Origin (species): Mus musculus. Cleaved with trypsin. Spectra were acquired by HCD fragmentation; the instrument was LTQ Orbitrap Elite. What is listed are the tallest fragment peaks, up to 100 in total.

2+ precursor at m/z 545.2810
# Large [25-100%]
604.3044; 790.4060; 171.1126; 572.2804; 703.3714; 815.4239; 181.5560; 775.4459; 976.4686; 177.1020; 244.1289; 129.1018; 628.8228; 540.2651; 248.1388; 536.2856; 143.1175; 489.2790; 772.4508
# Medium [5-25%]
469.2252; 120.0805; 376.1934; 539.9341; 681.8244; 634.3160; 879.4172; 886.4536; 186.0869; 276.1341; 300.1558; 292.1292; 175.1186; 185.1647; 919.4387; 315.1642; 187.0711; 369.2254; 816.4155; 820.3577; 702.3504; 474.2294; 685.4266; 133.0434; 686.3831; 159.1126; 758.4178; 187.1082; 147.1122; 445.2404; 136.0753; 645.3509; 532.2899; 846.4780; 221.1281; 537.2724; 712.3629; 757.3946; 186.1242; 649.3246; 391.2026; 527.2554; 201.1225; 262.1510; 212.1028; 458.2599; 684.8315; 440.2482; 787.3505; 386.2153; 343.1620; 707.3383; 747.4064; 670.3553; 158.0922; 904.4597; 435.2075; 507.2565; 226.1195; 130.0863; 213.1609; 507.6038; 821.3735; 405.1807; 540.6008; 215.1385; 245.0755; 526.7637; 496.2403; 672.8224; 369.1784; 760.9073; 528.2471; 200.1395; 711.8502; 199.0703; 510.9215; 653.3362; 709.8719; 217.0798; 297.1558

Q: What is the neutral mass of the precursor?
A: 1088.547 Da, where the mass equals 2 times (m/z − 1.00728).

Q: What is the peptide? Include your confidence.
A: LGESVDLNSR
ID confidence: 0.99

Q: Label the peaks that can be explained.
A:
143.1175,a2
158.0922,y1-NH3
171.1126,b2
175.1186,y1
262.1510,y2
297.1558,int(LNS-H2O)
300.1558,b3
315.1642,int(LNS)
343.1620,int(DLN)
369.1784,b4-H2O
376.1934,y3
489.2790,y4
604.3044,y5
703.3714,y6
790.4060,y7
919.4387,y8
976.4686,y9

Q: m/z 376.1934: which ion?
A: The peak at m/z 376.1934 is y3: the last 3 residues (NSR), charge 1+.